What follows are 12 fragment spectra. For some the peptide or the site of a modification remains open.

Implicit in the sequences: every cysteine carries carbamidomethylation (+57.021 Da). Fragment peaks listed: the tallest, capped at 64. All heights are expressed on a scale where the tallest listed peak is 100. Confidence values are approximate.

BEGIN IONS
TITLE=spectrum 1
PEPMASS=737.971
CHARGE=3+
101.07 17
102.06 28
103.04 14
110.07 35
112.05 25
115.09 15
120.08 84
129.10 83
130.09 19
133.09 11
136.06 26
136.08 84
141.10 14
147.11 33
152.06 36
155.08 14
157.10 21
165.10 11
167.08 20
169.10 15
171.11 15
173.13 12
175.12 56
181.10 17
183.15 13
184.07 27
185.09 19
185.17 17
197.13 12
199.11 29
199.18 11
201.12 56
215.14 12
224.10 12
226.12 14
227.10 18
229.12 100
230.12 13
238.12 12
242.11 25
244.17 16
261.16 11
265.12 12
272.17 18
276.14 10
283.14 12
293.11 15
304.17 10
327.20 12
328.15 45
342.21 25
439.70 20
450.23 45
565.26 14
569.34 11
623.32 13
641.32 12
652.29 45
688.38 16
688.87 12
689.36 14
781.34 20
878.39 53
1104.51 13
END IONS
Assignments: no assignments
Possible sequences: unknown

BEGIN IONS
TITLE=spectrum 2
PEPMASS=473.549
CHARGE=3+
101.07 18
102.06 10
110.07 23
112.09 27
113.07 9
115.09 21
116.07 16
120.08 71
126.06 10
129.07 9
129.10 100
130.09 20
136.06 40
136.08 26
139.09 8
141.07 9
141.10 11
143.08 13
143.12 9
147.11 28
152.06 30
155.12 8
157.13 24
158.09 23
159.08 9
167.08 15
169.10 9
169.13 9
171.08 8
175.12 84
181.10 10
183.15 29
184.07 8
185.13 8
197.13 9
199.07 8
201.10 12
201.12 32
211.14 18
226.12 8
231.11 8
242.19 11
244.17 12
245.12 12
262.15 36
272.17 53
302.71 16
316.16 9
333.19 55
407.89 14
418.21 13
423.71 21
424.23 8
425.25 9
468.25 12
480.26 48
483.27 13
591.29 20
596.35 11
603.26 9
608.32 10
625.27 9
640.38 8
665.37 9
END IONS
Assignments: imm. Q (101.07) | imm. R-NH3 (112.09) | imm. F (120.08) | y1-NH3 (158.09) | y1 (175.12) | b2 (242.19) | y2-NH3 (245.12) | y2 (262.15) | y3-NH3 (316.16) | y3 (333.19) | y4 (480.26) | y5-NH3 (591.29) | y5 (608.32)
Possible sequences:
#1 LKTDDGT[Phospho]QFASR: 70%
#2 LKT[Phospho]DDGTQFASR: 30%
Same sequence; the site is what is uncertain.

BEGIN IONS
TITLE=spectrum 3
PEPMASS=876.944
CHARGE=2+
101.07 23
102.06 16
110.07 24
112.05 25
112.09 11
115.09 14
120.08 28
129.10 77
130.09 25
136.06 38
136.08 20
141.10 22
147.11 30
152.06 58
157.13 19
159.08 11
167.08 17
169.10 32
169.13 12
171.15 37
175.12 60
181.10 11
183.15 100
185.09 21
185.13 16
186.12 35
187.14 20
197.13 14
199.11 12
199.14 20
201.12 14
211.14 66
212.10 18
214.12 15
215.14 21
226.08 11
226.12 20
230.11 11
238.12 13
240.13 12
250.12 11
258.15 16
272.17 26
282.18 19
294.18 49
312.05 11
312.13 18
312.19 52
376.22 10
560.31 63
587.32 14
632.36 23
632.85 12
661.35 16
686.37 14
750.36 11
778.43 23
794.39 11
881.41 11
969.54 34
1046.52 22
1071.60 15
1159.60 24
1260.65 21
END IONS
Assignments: imm. Q (101.07) | y1-H2O (129.10) | y1-NH3 (130.09) | y1 (147.11) | a2 (157.13) | b2 (185.13) | y2-NH3 (258.15) | b3 (282.18) | y3 (376.22) | y5 (560.31) | y6 (661.35) | y10-H3PO4 (1046.52) | y11-H3PO4 (1159.60) | y12-H3PO4 (1260.65)
Possible sequences:
#1 LAPLTIS[Phospho]TTNTPSTQK: 75%
#2 LAPLTIST[Phospho]TNTPSTQK: 15%
#3 LAPLTISTT[Phospho]NTPSTQK: 5%
Same sequence; the site is what is uncertain.

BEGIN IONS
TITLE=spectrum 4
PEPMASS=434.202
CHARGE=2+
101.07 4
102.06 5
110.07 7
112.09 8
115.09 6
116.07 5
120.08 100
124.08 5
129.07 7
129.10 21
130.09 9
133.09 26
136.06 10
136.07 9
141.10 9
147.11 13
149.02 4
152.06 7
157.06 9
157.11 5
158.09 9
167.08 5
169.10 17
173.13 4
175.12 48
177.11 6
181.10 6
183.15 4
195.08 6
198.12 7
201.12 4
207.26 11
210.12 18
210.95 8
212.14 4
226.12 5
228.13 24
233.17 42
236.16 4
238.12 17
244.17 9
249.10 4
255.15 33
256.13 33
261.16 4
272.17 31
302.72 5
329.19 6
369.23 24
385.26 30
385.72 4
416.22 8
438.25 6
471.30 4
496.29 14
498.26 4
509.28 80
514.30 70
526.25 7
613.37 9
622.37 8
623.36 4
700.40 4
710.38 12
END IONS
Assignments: imm. E (102.06) | imm. R-NH3 (112.09) | b2-H3PO4 (157.06) | y1-H2O (157.11) | y1-NH3 (158.09) | y1 (175.12) | y2-NH3 (255.15) | b3-H3PO4 (256.13) | y2 (272.17) | y3 (385.26) | y4-H2O (496.29) | b5-H3PO4 (498.26) | y4 (514.30) | y5 (613.37) | y6 (700.40)
Possible sequences:
#1 S[Phospho]SVELPR: 70%
#2 SS[Phospho]VELPR: 30%
Same sequence; the site is what is uncertain.

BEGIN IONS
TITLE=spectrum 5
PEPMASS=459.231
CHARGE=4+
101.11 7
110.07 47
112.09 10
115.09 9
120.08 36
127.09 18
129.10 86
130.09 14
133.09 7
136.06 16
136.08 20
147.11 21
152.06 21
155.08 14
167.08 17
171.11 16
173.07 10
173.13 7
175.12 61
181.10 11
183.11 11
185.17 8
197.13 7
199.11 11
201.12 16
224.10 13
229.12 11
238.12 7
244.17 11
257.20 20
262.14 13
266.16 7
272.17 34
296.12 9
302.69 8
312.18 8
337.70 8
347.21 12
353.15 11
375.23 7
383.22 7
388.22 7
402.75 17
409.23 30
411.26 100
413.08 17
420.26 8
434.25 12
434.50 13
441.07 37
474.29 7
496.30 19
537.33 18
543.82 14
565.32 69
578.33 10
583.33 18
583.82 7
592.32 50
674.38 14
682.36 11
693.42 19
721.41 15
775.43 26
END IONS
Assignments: imm. K (101.11) | imm. H (110.07) | imm. R-NH3 (112.09) | y1 (175.12) | a2 (201.12) | b2 (229.12) | y2 (272.17) | y5 2+ (337.70) | y6 2+ (388.22) | y3 (409.23) | y4 (537.33) | y9 2+ (543.82) | y10-H3PO4 2+ (578.33) | y5 (674.38) | y6 (775.43)
Possible sequences:
#1 IDGPTPS[Phospho]PTITHKHPR: 85%
#2 IDGPT[Phospho]PSPTITHKHPR: 10%
Same sequence; the site is what is uncertain.

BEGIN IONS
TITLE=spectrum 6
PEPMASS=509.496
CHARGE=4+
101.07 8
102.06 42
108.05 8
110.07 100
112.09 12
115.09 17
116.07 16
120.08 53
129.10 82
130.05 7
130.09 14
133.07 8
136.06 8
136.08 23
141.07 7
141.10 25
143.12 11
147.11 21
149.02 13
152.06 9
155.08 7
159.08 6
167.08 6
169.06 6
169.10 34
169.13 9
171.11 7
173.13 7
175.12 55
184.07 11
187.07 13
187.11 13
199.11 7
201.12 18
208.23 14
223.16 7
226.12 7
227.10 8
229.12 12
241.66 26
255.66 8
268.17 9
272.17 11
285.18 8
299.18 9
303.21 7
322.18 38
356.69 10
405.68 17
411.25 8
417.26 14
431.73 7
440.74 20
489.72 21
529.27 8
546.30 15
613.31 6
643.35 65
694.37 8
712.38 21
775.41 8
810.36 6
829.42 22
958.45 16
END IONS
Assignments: imm. E (102.06) | imm. R-NH3 (112.09) | y1 (175.12) | b5-H3PO4 2+ (255.66) | int PAV (268.17) | b6-H3PO4 2+ (299.18) | y2 (303.21) | y5 2+ (322.18) | b7-H3PO4 2+ (356.69) | b7 2+ (405.68) | b4-H3PO4 (411.25) | y3 (417.26) | b9-H3PO4 2+ (440.74) | b9 2+ (489.72) | y9 2+ (529.27) | y4 (546.30) | y11 2+ (613.31) | y5 (643.35) | b7-H3PO4 (712.38) | b7 (810.36) | y7 (829.42)
Possible sequences:
#1 RKGS[Phospho]VSDPAVEGEPENKR: 90%
#2 RKGSVS[Phospho]DPAVEGEPENKR: 10%
Same sequence; the site is what is uncertain.

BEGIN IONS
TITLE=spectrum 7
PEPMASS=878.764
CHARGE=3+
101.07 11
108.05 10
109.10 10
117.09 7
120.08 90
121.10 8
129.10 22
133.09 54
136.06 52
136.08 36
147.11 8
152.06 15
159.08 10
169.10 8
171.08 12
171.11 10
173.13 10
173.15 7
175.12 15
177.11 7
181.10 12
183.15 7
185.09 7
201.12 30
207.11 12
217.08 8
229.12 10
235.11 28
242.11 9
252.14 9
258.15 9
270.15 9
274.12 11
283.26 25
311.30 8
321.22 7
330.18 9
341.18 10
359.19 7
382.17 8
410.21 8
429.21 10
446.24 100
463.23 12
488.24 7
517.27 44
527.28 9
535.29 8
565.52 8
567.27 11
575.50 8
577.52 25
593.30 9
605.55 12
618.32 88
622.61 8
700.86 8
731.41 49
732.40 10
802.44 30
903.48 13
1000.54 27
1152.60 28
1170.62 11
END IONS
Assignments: no assignments
Possible sequences: none found

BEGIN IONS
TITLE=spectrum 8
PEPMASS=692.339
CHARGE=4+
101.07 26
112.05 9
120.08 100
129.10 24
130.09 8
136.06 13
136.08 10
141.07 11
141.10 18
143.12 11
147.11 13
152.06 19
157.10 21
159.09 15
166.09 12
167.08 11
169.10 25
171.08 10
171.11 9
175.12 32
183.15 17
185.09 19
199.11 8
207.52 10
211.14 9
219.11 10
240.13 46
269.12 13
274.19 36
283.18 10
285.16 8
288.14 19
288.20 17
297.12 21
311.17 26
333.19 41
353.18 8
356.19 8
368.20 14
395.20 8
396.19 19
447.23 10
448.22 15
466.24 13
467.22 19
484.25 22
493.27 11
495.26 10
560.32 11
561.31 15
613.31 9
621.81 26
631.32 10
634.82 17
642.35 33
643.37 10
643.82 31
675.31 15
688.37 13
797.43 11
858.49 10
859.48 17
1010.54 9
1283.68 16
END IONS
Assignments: no assignments
Possible sequences: unidentified

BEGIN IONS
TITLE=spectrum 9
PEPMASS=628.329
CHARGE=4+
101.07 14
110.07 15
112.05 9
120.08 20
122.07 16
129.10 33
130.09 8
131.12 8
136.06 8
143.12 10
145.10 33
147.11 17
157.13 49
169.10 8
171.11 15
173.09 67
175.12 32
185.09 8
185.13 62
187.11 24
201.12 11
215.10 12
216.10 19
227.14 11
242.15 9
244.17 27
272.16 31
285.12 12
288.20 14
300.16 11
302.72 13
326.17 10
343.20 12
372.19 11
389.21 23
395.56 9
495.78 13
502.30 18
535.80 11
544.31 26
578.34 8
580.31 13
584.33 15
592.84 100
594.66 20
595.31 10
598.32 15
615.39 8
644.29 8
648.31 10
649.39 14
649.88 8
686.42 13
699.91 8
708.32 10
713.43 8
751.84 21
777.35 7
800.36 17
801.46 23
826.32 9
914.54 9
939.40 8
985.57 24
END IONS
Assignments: no assignments
Possible sequences: none found

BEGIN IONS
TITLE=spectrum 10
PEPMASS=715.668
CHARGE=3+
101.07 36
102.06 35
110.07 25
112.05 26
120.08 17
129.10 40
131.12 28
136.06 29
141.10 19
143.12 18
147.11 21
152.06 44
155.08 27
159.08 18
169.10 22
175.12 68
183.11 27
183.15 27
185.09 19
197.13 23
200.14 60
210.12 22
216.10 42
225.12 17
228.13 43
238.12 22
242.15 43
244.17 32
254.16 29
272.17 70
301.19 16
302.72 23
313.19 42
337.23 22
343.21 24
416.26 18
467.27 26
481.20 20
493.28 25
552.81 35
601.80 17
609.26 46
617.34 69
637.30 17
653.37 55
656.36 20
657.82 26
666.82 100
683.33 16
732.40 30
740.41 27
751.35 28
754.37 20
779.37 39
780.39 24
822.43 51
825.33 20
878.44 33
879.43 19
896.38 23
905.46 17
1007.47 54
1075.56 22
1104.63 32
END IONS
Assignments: no assignments
Possible sequences: unassigned

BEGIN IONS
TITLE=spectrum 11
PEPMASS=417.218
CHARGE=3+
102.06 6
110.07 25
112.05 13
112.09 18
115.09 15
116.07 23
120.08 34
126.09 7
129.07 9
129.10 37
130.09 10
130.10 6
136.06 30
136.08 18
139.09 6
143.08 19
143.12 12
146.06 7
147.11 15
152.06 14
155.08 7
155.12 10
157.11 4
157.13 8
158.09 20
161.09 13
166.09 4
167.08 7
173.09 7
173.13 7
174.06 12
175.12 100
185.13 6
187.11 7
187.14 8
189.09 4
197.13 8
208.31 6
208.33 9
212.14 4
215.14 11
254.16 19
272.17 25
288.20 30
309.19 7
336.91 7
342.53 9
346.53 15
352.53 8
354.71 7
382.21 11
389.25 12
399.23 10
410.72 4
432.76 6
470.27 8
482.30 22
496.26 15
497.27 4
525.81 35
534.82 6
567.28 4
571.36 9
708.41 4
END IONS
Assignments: imm. H (110.07) | imm. R-NH3 (112.09) | y1-H2O (157.11) | y1-NH3 (158.09) | a2 (161.09) | y1 (175.12) | b2 (189.09) | y2 (288.20) | y6-H3PO4 2+ (354.71) | b7-H3PO4 2+ (382.21) | y3 (389.25) | y7-H3PO4 2+ (432.76) | y8-H3PO4 2+ (482.30) | y9-H3PO4 2+ (525.81) | y5-H3PO4 (571.36) | y6-H3PO4 (708.41)
Possible sequences:
#1 TSVRHS[Phospho]LTLR: 99%

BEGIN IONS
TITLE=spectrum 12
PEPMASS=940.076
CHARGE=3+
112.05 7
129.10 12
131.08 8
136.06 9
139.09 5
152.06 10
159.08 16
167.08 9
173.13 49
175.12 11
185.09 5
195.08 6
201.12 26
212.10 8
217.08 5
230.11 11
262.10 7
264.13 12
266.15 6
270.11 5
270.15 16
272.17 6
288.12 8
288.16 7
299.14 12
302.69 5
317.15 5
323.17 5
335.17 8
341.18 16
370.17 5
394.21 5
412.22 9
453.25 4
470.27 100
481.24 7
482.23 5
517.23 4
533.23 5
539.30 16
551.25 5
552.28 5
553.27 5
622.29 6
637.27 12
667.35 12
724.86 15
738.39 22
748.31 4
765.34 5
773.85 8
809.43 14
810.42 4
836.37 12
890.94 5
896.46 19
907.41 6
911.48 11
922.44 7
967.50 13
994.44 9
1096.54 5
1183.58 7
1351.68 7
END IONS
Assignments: int SA-CO (131.08) | int SA (159.08) | a2 (173.13) | y1 (175.12) | b2 (201.12) | int SAA-H2O (212.10) | int ES (217.08) | int SAA (230.11) | int PPA (266.15) | int SAE-H2O (270.11) | b3-H2O (270.15) | int SAE (288.12) | b3 (288.16) | int SAAS (317.15) | b4-H2O (341.18) | b5-H2O (412.22) | y4-NH3 (453.25) | y4 (470.27) | int PPASE (482.23) | y10 2+ (533.23) | y5-H3PO4 (539.30) | int PPASEA (553.27) | y5 (637.27) | y6-H3PO4 (667.35) | y15-H3PO4 2+ (724.86) | y7-H3PO4 (738.39) | y6-NH3 (748.31) | y15 2+ (773.85) | y8-H3PO4 (809.43) | y8-H3PO4 isotope (810.42) | y7 (836.37) | y9-H3PO4 (896.46) | y8 (907.41) | y10-H3PO4 (967.50) | y9 (994.44) | y11-H3PO4 (1096.54) | y12-H3PO4 (1183.58) | y14-H3PO4 (1351.68)
Possible sequences:
#1 SISAASAESSTIS[Phospho]PPASEASAAQS[Phospho]PPTR: 60%
#2 SIS[Phospho]AASAESSTISPPASEASAAQS[Phospho]PPTR: 10%
#3 SISAASAES[Phospho]STISPPASEASAAQS[Phospho]PPTR: 10%
#4 SISAASAESS[Phospho]TISPPASEASAAQS[Phospho]PPTR: 5%
#5 other: 15%
Same sequence; the site is what is uncertain.

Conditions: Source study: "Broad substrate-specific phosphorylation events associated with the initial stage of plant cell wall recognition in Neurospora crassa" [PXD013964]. The sample was prepared from Neurospora crassa. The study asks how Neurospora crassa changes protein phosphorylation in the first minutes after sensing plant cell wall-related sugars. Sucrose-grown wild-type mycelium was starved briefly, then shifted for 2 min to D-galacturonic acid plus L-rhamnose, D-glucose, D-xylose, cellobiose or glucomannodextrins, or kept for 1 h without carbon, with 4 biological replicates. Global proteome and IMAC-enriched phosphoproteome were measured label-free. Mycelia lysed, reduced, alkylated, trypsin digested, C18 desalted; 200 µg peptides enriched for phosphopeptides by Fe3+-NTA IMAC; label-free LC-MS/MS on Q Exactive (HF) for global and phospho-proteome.